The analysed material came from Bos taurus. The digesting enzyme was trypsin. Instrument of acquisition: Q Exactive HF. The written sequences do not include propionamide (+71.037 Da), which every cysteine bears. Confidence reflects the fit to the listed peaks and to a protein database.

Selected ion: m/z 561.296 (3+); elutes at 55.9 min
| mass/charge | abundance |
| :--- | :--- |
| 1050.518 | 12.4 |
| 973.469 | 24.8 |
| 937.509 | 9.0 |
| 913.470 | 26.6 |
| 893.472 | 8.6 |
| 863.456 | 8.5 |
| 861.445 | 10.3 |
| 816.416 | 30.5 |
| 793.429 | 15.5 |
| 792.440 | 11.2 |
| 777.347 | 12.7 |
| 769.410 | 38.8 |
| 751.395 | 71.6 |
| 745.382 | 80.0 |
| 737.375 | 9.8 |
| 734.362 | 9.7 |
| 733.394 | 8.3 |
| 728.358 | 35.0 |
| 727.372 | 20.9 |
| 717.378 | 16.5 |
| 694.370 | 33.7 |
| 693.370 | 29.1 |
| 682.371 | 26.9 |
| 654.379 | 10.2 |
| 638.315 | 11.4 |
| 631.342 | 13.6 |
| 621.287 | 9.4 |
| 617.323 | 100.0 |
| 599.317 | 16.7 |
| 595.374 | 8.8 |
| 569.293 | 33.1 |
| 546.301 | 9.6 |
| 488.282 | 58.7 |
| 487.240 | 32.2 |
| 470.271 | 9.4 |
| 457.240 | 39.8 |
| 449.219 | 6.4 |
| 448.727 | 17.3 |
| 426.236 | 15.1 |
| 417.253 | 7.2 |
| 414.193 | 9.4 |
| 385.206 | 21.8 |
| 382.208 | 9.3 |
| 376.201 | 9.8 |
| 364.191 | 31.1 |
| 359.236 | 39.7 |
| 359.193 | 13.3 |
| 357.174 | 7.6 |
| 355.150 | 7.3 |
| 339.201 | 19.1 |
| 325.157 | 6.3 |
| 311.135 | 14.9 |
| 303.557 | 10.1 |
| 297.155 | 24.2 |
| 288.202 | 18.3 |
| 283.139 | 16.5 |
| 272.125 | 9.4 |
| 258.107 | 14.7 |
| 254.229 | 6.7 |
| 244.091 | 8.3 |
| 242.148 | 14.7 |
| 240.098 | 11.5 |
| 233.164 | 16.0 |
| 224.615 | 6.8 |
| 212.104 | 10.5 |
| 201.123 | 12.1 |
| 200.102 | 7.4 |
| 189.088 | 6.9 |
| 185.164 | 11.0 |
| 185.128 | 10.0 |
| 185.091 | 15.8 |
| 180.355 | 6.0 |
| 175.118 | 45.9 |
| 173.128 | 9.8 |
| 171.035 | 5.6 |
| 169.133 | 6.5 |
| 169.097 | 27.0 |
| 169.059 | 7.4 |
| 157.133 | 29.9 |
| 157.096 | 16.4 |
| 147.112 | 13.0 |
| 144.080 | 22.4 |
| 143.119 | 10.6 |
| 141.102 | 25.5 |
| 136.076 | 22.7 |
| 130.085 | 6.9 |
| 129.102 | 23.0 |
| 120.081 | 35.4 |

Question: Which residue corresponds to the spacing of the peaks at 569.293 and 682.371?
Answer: A gap of 113.078 fits leucine or isoleucine (L/I), residue mass 113.084.

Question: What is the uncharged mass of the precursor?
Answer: First m/z − 1.00728, then × 3: 1680.866 Da.

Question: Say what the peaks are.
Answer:
175.12  y1+ +R
288.20  y2+ +L
359.24  y3+ +A
488.28  y4+ +E
617.32  y5+ +E
745.38  y6+ +Q
816.42  y7+ +A
913.47  y8+ +P
457.24  y8++
185.09  b2+ +SP
426.24  b4+ +LQ
569.29  b5+ +E[Methyl]
682.37  b6+ +L
769.41  b7+ +S
937.51  b9+ +PA
470.27  y4-H2O+
599.32  y5-H2O+
727.37  y6-H2O+
728.36  y6-NH3+
364.19  y6-H2O++
448.73  y8-NH3++
751.40  b7-H2O+
157.10  a2+
654.38  a6+
141.10  internal-PA-CO
157.13  internal-AL-CO
169.10  internal-PA
173.13  internal-LS-CO
185.13  internal-AL
200.10  internal-AQ
201.12  internal-LS
240.10  internal-QE-H2O
242.15  internal-LQ
258.11  internal-QE
272.13  internal-QE[Methyl]
297.16  internal-PAQ
339.20  internal-PLQ
385.21  internal-LQE[Methyl]

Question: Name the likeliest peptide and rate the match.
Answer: SPLQE[Methyl]LSPAQEEALR
Estimated confidence: probable, 90%

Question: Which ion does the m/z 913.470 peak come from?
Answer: m/z 913.470 represents y8+, namely the last 8 residues (PAQEEALR), charge 1+.

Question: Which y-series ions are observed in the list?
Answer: y1, y2, y3, y4, y5, y6, y7 and y8.